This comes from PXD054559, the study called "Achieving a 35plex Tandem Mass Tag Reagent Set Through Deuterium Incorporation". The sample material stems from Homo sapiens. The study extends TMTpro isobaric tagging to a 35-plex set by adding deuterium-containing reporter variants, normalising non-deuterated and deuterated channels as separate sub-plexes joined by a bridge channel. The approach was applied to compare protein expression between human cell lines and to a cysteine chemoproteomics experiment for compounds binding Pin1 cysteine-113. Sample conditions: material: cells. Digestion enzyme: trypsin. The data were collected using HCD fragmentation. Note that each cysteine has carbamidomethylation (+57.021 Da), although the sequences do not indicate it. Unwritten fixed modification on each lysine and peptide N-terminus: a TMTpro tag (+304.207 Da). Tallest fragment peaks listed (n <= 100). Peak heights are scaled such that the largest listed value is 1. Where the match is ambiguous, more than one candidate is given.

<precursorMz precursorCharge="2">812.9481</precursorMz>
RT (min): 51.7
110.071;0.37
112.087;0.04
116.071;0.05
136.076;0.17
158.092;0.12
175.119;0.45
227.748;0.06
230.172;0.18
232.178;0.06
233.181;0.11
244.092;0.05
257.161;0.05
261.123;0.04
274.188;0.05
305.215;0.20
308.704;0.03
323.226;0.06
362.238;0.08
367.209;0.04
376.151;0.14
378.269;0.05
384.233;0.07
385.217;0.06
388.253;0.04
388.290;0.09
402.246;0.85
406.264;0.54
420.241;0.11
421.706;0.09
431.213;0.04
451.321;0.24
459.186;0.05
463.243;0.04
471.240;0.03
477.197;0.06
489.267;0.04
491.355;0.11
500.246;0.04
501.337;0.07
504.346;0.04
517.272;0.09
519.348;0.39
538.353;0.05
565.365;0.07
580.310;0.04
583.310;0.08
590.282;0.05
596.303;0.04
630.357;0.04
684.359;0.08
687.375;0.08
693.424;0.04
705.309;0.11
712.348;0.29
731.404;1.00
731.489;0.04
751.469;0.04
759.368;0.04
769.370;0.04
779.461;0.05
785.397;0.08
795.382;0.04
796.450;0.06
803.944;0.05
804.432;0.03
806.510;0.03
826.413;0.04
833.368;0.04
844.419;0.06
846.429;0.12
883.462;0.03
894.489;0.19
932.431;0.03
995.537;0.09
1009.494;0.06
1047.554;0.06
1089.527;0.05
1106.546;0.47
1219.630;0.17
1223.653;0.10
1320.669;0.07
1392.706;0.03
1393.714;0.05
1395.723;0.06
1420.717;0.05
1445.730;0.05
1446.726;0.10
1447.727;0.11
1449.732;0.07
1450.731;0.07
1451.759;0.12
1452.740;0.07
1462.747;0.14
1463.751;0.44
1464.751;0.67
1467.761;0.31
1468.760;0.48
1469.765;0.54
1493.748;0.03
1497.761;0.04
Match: TLPYDTLDQVR
ID confidence: very strong, 99%
PTMs: only the fixed ones | Formula: C66[13C]7H118N16[15N]2O23 | Mass error: +1.5 ppm | Taxon: Homo sapiens | Termini: one end was not made by the enzyme | Stretches of unproven order: none
Identified fragments:
y1 175.12
y2 274.19
y3 402.25
y4 517.27
y5 630.36
y6 731.40
y7 846.43
y8 1009.49
y9 1106.55
y10 1219.63
b1 406.26
b2 519.35
b4 779.46
b5 894.49
b6 995.54
b8 1223.65
y1-17 158.09
y2-17 257.16
y3-18 384.23
y3-17 385.22
y4-17 500.25
y9-17 1089.53
b2-18 501.34
a1 378.27
a2 491.36
a4 751.47
parent-18^2 803.94
parent-17^2 804.43
DQ internal 244.09
PY internal 261.12
PYD internal 376.15
PYDT internal 477.20
PYDTL internal 590.28
PYDTLD internal 705.31
R-17 immonium 112.09
Y immonium 136.08
intact tag 305.22